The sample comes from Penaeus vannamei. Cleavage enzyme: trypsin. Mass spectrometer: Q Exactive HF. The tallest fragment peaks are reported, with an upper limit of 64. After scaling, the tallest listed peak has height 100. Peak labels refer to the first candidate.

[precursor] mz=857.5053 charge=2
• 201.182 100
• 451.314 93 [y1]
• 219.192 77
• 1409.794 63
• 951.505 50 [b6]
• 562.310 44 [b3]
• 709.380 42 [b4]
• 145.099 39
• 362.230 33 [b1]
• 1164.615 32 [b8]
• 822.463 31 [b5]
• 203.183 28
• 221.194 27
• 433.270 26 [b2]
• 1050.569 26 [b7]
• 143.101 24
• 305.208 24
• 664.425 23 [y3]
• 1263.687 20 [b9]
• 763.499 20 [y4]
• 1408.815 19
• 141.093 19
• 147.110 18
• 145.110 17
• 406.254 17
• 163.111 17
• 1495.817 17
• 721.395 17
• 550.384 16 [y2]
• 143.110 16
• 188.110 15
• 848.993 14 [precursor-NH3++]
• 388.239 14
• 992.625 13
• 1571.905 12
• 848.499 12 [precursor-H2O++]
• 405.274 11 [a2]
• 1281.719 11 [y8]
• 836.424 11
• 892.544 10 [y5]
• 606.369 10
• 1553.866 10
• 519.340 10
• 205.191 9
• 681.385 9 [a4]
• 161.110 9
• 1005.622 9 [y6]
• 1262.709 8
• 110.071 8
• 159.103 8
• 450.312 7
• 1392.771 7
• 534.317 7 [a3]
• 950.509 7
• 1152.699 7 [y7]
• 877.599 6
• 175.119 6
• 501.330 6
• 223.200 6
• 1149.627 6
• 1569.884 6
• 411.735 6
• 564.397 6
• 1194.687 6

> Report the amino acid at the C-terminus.
K, that is, lysine.

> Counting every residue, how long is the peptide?
A total of 10 residues.

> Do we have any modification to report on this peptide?
Yes, the peptide is modified: an iTRAQ 8-plex tag on the N-terminus and an iTRAQ 8-plex tag on K10.

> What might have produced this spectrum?
1) (itraq8)-GAEFLEVNVK(itraq8) [near certain]

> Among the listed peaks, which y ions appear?
y1, y2, y3, y4, y5, y6, y7 and y8.

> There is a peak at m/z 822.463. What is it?
m/z 822.463 is labelled b5, which refers to the first 5 residues (GAEFL), charge 1+.